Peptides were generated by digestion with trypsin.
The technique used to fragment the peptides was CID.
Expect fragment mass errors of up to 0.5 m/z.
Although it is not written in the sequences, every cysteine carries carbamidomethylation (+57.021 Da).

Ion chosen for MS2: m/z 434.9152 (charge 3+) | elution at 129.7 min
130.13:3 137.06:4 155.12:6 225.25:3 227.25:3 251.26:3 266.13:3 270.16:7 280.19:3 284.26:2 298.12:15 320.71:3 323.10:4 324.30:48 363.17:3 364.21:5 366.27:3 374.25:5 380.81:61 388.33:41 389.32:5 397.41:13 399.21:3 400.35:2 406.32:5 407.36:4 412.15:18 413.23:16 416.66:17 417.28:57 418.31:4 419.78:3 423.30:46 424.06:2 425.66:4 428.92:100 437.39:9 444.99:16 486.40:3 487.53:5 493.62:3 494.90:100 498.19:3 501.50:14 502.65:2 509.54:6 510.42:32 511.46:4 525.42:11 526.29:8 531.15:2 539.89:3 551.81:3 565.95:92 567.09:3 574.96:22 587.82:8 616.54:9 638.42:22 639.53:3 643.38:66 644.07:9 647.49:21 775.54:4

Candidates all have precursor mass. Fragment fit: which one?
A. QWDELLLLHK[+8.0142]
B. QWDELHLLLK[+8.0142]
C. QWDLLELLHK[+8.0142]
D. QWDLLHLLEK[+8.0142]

The answer is D, QWDLLHLLEK[+8.0142]. For the b and y ions, the match counts are 5 for A, 6 for B, 8 for C and 11 for D.

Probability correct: 99%
Peak identities:
155.12,y1
284.26,y2
298.12,b2-NH3
324.30,y5^2+
380.81,y6^2+
388.33,b6-H2O^2+
397.41,y3 or b6^2+
412.15,b3-H2O
437.39,y7^2+
444.99,b7-H2O^2+
494.90,y8^2+
501.50,b8-H2O^2+
510.42,y4
511.46,y4 M+1
525.42,b4-H2O
565.95,b9-H2O^2+
574.96,b9^2+
638.42,b5-H2O
639.53,b5-H2O M+1
647.49,y5